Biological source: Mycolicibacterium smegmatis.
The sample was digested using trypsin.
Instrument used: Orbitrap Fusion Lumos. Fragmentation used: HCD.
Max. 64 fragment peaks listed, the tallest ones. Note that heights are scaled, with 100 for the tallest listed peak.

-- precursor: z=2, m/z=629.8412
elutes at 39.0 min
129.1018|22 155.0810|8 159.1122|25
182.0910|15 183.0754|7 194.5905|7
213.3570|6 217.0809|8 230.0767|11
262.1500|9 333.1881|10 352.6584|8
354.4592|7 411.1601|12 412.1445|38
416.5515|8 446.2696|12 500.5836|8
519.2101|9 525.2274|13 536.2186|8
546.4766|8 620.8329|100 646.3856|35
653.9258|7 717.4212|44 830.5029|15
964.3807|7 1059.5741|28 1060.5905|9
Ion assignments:
m/z 620.8329: precursor-H2O++
m/z 717.4212: y7
m/z 412.1445: b5-NH3
m/z 646.3856: y6
m/z 1059.5741: y11
m/z 182.0910: b2-H2O
m/z 830.5029: y8
m/z 525.2274: b6-NH3
m/z 411.1601: b5-H2O
m/z 446.2696: y4
m/z 230.0767: int. GGD
m/z 333.1881: y3
m/z 262.1500: y2
m/z 183.0754: b2-NH3
Possible peptides:
1) QAGGDLATVLASR	99%
Mods: none
Theoretical neutral mass: 1257.6677 Da
Error: +0.1 ppm
Bonds covered: 7 of 12
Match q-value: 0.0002
Source protein: Probable monoacyl phosphatidylinositol tetramannoside-binding protein LpqW (MSMEG_5130, A0R2I8)
Protein positions: 475-487
Species: Mycolicibacterium smegmatis
Observed mass: 1257.668 Da